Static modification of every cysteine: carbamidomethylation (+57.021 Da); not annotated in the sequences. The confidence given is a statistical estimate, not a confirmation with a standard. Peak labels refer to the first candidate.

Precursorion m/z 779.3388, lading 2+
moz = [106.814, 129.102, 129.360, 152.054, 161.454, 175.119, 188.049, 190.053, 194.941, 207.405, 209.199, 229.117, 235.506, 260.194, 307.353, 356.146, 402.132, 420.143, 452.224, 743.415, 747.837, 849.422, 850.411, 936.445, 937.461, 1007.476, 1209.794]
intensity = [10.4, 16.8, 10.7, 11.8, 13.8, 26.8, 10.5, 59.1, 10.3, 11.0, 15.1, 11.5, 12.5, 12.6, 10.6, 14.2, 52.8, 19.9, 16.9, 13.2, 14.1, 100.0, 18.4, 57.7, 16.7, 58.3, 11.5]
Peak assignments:
| m/z | ion |
|---|---|
| 175.119 | y(1)+ +R |
| 452.224 | y(3)+ +NY |
| 849.422 | y(7)+ |
| 936.445 | y(8)+ +S |
| 1007.476 | y(9)+ +A |
| 190.053 | b(1)+ +[Acetyl]-M[Oxidation] |
| 420.143 | b(3)+ +ET |
| 356.146 | b(3)-CH4SO+ |
| 402.132 | b(3)-H2O+ |
Candidate: [Acetyl]-M[Oxidation]ETMASPGKDNYR (99%)
Calculated mass: 1556.6599 Da; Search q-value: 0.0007; From protein: Importin subunit alpha-7 (KPNA6, O60684); Species: Homo sapiens; Precursor neutral mass: 1556.663 Da

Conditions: The sample was prepared from Homo sapiens. The sample: run type: fraction series; material: kidney cortex biopsy, pooled; fraction: gel slice 12. enzyme=trypsin. Acquisition was done on Q Exactive HF.